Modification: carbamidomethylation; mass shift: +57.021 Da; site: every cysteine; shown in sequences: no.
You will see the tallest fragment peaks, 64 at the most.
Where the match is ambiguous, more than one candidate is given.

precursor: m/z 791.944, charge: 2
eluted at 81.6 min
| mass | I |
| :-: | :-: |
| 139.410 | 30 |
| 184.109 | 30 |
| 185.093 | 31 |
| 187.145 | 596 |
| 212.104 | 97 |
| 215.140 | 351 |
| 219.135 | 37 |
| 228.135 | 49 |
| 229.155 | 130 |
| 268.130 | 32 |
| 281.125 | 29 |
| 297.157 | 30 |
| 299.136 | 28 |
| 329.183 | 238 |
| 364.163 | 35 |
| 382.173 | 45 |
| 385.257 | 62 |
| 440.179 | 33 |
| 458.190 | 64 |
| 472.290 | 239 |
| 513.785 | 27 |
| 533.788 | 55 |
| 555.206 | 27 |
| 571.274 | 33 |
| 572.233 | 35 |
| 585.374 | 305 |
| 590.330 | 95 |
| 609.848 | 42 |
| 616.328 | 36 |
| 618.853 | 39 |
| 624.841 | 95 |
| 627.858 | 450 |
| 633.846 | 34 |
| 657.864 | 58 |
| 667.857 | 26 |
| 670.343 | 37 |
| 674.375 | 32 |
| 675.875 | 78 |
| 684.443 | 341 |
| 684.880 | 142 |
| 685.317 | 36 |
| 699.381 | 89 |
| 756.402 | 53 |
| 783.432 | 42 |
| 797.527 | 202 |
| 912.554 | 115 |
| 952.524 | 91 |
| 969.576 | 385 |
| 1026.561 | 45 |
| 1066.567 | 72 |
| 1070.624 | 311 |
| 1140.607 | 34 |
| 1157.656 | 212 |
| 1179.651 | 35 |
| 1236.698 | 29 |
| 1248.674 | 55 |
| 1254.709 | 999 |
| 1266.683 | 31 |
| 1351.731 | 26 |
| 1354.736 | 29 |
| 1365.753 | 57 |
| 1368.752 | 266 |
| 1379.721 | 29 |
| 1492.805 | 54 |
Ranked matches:
1. TINPSTGDIVISRPL, 99%
Theoretical neutral mass: 1581.8726 Da; Matched intensity: 80%; Backbone bonds with an ion: 12 of 14; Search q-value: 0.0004; From protein: Protocadherin Fat 4 (FAT4, Q6V0I7); Residues whose order the peaks leave open: T1-I2, P14-L15
Assignments: y12 (1254.709); a2 (187.145); y12^2+ (627.858); y9 (969.576); b2 (215.140); y6 (684.443); y10 (1070.624); y5 (585.374); y13 (1368.752); y4 (472.290); b3 (329.183); y11 (1157.656); y7 (797.527); y13^2+ (684.880); y2 (229.155); y8 (912.554); int. NP (212.104); y13-H2O^2+ (675.875); int. PSTGD (458.190); y3 (385.257); int. IN (228.135); precursor-NH3^2+ (783.432); y12-H2O^2+ (618.853); int. PSTGDI (571.274); int. PS (185.093); int. NP-CO (184.109); y12-H2O (1236.698); int. NPS-H2O (281.125); b13 (1354.736); int. NPS (299.136); y13-NH3 (1351.731)

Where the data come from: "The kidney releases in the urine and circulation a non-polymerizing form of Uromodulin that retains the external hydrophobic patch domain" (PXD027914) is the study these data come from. The sample is from Homo sapiens. Recorded for this sample: method: Orbitrap Fusion Lumos, chymotrypsin digest, EThcD. Digestion of the proteins employed chymotrypsin. Fragmentation = HCD.